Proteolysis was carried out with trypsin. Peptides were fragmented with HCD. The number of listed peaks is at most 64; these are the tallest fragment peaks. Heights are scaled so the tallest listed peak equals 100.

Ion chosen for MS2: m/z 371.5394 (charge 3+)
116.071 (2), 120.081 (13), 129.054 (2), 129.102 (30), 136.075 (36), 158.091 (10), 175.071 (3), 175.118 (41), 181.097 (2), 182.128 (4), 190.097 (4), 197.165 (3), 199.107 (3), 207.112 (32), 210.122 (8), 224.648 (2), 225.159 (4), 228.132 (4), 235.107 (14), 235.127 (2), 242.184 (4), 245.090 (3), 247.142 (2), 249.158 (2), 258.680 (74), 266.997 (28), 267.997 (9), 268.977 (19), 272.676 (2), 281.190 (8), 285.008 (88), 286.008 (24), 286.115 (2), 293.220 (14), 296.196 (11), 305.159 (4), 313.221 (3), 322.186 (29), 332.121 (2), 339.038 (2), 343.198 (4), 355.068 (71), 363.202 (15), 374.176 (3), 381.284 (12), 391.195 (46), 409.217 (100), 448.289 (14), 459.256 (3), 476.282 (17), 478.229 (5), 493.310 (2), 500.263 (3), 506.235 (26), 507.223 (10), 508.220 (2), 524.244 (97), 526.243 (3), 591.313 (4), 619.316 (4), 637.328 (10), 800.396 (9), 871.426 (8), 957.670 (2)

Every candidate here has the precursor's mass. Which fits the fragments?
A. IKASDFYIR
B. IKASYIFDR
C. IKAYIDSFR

Select C (IKAYIDSFR). The number of matched b and y ions is 6 for A, 6 for B and 11 for C.

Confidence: near certain, 99%
Ion assignments:
- 409.22: y3
- 524.24: y4
- 175.12: y1
- 136.08: imm. Y
- 207.11: internal AY-28
- 322.19: y2
- 506.24: y4-18
- 476.28: b4
- 363.20: internal KAY
- 235.11: internal AY
- 448.29: a4
- 120.08: imm. F
- 296.20: b3-17
- 158.09: y1-17
- 637.33: y5
- 800.40: y6
- 871.43: y7
- 305.16: y2-17
- 242.18: b2
- 225.16: b2-17
- 619.32: y5-18
- 500.26: y8^2
- 459.26: b4-17
- 313.22: b3